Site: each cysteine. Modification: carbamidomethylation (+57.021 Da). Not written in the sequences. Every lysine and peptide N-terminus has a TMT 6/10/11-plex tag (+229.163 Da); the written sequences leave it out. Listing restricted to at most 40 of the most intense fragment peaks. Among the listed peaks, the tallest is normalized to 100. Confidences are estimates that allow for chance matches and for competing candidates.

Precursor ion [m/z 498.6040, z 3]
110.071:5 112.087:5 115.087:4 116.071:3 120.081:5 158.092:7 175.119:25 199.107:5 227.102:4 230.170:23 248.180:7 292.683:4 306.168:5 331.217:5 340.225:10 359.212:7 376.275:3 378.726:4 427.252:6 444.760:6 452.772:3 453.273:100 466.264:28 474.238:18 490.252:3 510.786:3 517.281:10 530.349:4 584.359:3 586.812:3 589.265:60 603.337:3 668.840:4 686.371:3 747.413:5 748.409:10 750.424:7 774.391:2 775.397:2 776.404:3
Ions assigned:
| m/z | ion |
|---|---|
| 175.119 | y1 +R |
| 340.225 | y3++ +KF |
| 453.273 | y5++ +PE |
| 510.786 | y6++ +D |
| 359.212 | b1 +E |
| 474.238 | b2 +D |
| 589.265 | b3 +D |
| 586.812 | b6++ +PEK |
| 158.092 | y1-NH3 |
| 444.760 | y5-NH3++ |
| 331.217 | a1 |
| 199.107 | int(PE-CO) |
| 227.102 | int(PE) |
| 584.359 | int(PEK) |
| 112.087 | Imm-R-NH3 |
| 120.081 | Imm-F |
| 230.170 | tag ion |
Putative peptide: EDDPEKFR
How sure: almost certain
Modifications: only the fixed ones | Bonds covered: 6 of 7 | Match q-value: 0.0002 | Source protein: TBC1 domain family member 8B (Tbc1d8b, A3KGB4) | Protein's organism: Mus musculus | Neutral mass: 1492.790 Da | Order not shown by the fragments: P4-E5

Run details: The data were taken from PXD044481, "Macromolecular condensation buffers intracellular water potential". The sample was taken from Mus musculus. Sample details: material: primary lung fibroblasts; tmt channels: control, hypoosmotic, hyperosmotic, low temperature, high temperature (duplicates) mixed in one run. Proteins were digested with trypsin. Instrument = Q Exactive; fragmentation = HCD.